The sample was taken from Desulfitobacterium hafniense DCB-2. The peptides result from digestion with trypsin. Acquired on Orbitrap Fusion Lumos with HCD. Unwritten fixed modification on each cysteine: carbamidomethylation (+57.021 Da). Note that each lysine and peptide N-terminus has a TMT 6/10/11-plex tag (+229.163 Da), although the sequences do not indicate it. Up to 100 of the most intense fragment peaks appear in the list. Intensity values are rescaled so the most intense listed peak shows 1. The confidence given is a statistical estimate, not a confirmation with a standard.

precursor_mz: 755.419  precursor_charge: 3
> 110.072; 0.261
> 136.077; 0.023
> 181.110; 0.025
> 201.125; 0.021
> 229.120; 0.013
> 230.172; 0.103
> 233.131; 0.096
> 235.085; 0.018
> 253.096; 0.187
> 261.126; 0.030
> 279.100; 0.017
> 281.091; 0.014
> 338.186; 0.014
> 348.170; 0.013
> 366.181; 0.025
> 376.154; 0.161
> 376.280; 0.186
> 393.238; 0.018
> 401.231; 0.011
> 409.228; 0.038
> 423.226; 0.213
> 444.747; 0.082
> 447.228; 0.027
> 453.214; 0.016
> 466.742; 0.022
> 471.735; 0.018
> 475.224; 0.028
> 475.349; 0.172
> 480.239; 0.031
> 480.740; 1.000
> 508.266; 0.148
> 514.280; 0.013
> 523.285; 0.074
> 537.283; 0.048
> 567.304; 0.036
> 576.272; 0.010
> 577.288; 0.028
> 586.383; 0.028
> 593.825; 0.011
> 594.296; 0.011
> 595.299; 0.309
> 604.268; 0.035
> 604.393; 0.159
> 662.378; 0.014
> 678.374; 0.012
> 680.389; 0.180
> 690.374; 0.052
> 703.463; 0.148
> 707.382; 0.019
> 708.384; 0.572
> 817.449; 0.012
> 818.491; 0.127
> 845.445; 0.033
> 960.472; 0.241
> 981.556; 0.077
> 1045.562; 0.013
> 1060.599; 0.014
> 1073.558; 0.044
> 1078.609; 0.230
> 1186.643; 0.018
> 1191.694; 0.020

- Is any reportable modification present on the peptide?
  None.

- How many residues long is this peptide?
  Length: 15 residues.

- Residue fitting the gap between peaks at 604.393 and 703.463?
  Peak-to-peak difference 99.070; matches valine (V), residue mass 99.068.

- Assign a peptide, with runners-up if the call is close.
  YDSIHDILPYDVEVK - 99%

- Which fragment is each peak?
  110.072: imm(H); 136.077: imm(Y); 201.125: int. SI; 229.120: int. DI; 230.172: tag ion; 233.131: int. PY-CO; 253.096: int. HD; 261.126: int. PY; 279.100: int. YD; 338.186: int. SIH; 366.181: int. IHD; 376.154: int. PYD; 376.280: y1; 393.238: b1; 423.226: b5++; 453.214: int. DSIH; 471.735: b6-H2O++; 475.224: int. PYDV; 475.349: y2; 480.740: b6++; 508.266: b2; 537.283: b7++; 567.304: a3; 577.288: b3-H2O; 586.383: y3-H2O; 593.825: b8++; 595.299: b3; 604.268: int. PYDVE; 604.393: y3; 680.389: a4; 690.374: b4-H2O; 703.463: y4; 708.384: b4; 817.449: a5; 818.491: y5; 845.445: b5; 960.472: b6; 981.556: y6; 1045.562: a7; 1060.599: y7-H2O; 1073.558: b7; 1078.609: y7; 1186.643: b8; 1191.694: y8

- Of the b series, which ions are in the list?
  b1, b2, b3, b4, b5, b6, b7 and b8.